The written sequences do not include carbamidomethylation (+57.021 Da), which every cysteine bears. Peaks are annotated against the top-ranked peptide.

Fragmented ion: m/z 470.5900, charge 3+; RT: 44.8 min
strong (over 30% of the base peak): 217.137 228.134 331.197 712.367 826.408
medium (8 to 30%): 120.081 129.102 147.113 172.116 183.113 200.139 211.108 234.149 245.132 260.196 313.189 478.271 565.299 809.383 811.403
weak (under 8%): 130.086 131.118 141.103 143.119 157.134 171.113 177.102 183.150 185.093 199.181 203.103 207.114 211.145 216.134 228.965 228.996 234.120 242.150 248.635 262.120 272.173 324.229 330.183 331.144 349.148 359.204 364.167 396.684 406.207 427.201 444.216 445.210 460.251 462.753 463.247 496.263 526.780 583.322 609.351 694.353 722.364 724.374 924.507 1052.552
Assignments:
| m/z | ion |
|---|---|
| 272.17 | y2 |
| 359.20 | y3 |
| 496.26 | y4 |
| 248.64 | y4^2 |
| 609.35 | y5 |
| 724.37 | y6 |
| 811.40 | y7 |
| 406.21 | y7^2 |
| 924.51 | y8 |
| 462.75 | y8^2 |
| 1052.55 | y10 |
| 526.78 | y10^2 |
| 583.32 | y11^2 |
| 245.13 | b2 |
| 217.14 | a2 |
Best match: MILGAISDIHSPR (almost certain)
Explained intensity: 17%; Measured neutral mass: 1408.748 Da; Order taken from the database: M1-I2, G4-A5, P12-R13
Likely interfering peptide: INFSFPSK (2+), giving y1 147.11, b2 228.13, y3 331.20, y5 565.30, y6 712.37, y7 826.41

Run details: Experimental condition: organism: Metallosphaera javensis; material: whole cells; treatment: none (host monoculture). Digestion of the proteins employed trypsin. The fragmentation method was HCD, and the measurements were made on Orbitrap Exploris 480.